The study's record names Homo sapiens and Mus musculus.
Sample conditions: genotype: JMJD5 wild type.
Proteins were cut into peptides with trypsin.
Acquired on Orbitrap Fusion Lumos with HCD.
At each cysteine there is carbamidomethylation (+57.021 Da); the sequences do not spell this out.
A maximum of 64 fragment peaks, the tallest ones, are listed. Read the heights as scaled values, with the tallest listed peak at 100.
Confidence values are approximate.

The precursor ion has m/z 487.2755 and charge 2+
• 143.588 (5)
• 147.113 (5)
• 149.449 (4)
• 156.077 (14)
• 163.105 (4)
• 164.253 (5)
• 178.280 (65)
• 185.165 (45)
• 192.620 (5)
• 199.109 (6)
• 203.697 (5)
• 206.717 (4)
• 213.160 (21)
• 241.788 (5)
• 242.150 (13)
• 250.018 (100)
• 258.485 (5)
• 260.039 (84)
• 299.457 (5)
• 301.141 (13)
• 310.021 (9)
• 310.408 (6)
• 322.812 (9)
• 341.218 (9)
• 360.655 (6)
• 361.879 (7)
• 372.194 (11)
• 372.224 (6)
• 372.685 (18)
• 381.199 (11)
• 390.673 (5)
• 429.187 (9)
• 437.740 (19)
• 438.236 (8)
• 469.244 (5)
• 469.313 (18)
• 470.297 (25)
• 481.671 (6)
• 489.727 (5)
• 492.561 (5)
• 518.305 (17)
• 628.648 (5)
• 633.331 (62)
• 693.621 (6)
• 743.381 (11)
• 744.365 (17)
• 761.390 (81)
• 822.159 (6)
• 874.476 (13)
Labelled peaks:
- y6, 761.390
- y5, 633.331
- a2, 185.165
- b2, 213.160
- y7++, 437.740
- y6-NH3++, 372.685
- y6-NH3, 744.365
- y7, 874.476
- y6-H2O, 743.381
- y6-H2O++, 372.194
- y6++, 381.199
- b3, 341.218
- b4-NH3, 438.236
Matches:
1. VIQNESKR 35%
2. VLQN(+0.98)GRSAK 25%
3. none of these 40%
The fragments do not clearly separate these candidates.
Measured neutral mass: 972.536 Da